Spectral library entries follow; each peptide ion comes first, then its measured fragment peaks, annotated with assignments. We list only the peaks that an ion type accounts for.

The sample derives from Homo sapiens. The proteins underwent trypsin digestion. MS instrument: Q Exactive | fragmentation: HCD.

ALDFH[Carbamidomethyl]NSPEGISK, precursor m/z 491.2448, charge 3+
110.0716:151[imm H]  120.0809:389[imm F]  129.1021:591[y1-H2O]  130.0863:222[y1-NH3]  147.1127:354[y1]  157.1333:1000[a2]
185.1281:158[b2]  216.1341:103[y2-H2O]  234.1444:408[y2]  258.1449:47[y5-H2O^2]  312.1562:35[b5-H2O^2]  387.1884:33[int. EGIS]
404.2505:130[y4]  429.2202:97[b4-H2O]  457.1859:137[int. DFH[Carbamidomethyl]]  513.2532:273[y9^2]  571.2247:90[int. DFH[Carbamidomethyl]N]  586.7910:158[y10^2]
587.2934:171[y10^2 M+1]  630.3519:79[y6]  635.2939:37[y11-H2O^2]  635.7982:87[y11-NH3^2]  644.3004:497[y11^2]  700.8485:106[y12^2]
717.3797:108[y7]  831.4224:114[y8]
Estimated probability: 0.90